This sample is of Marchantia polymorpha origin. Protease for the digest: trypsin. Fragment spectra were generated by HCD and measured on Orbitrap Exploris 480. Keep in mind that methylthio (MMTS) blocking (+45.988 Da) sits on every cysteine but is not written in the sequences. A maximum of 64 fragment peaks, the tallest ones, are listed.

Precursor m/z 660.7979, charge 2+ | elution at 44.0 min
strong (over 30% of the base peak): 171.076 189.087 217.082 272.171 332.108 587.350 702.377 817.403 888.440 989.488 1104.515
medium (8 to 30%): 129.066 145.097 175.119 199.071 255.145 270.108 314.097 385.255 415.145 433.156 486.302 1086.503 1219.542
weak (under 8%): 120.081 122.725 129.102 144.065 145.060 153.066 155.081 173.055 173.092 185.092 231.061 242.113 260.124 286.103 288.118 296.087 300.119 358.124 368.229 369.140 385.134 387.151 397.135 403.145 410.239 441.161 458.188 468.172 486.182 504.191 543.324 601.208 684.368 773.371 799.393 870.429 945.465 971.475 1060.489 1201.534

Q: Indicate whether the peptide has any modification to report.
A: None to report.

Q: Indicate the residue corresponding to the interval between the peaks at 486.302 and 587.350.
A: The spacing of 101.048 matches threonine (T), whose residue mass is 101.048.

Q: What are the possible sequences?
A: TDDTADDTTLPR, 99%

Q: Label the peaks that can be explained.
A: internal TA-CO = 145.10, internal TA-H2O = 155.08, internal TA = 173.09, y1 = 175.12, a2 = 189.09, b2-H2O = 199.07, b2 = 217.08, internal DD = 231.06, y2-NH3 = 255.15, internal DTA-H2O = 270.11, y2 = 272.17, internal DTA = 288.12, b3-H2O = 314.10, b3 = 332.11, y3-NH3 = 368.23, y3 = 385.26, internal DDTA = 403.15, b4-H2O = 415.15, b4 = 433.16, b5-H2O = 486.18, y4 = 486.30, b5 = 504.19, y5 = 587.35, b6-H2O = 601.21, y6-H2O = 684.37, y6 = 702.38, y7-H2O = 799.39, y7 = 817.40, y8-H2O = 870.43, y8 = 888.44, y9-H2O = 971.48, y9 = 989.49, y10-H2O = 1086.50, y10 = 1104.52, y11-H2O = 1201.53, y11 = 1219.54

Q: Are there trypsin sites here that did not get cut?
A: Count: 0.

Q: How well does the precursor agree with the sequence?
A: Calc. m/z 660.7993, error -2.2 ppm.

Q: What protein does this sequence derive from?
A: Uncharacterized protein (MARPO_0081s0068, A0A2R6WKH0), residues 9607 to 9618; number of other genes with the same peptide: 1.